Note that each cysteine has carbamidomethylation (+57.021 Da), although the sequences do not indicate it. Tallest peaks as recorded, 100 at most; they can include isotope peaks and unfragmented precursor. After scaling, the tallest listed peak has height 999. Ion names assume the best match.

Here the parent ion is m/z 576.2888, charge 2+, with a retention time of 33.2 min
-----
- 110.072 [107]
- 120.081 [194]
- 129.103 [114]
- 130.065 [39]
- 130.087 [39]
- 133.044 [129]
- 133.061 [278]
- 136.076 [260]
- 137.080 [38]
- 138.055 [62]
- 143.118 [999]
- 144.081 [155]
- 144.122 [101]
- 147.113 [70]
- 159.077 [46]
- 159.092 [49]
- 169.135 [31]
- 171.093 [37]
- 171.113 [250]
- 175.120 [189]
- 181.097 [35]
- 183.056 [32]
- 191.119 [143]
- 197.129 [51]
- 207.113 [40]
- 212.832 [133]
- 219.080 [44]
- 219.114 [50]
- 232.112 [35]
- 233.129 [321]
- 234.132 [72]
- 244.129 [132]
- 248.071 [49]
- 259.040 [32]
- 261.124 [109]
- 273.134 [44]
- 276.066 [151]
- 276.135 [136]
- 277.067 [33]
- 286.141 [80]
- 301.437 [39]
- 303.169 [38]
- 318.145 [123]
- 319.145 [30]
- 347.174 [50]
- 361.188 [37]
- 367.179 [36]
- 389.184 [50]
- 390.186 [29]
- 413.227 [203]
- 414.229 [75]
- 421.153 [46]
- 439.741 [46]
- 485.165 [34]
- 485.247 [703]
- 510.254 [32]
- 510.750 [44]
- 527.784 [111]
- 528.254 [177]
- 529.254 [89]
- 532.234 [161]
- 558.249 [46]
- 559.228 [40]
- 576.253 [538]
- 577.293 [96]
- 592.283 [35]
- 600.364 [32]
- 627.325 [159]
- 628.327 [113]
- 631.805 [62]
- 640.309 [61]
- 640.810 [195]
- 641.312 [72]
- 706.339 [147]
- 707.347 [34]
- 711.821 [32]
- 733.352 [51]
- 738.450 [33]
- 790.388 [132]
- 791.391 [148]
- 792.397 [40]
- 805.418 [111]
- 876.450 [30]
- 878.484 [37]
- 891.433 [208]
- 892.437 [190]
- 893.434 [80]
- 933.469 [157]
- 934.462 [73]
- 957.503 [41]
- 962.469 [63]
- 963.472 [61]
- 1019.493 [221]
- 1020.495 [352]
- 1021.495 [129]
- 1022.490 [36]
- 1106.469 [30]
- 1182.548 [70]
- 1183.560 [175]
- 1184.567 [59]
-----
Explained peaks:
ion	m/z
immonium F	120.081
y1	175.120
a2	191.119
b2	219.114
b3	276.135
b4	347.174
y6	706.339
y6+i	707.347
y7	805.418
y8	876.450
y9	933.469
Assignment: AFGAVESISDR
Certainty: 0.65
Other possibilities: anything else, probability 0.35
Neutral mass: 1150.563 Da

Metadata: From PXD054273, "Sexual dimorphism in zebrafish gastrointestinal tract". Sample from Danio rerio. Conditions of this sample: material: gastrointestinal tract. Protease: trypsin. Instrument: Q Exactive HF; fragmentation: HCD.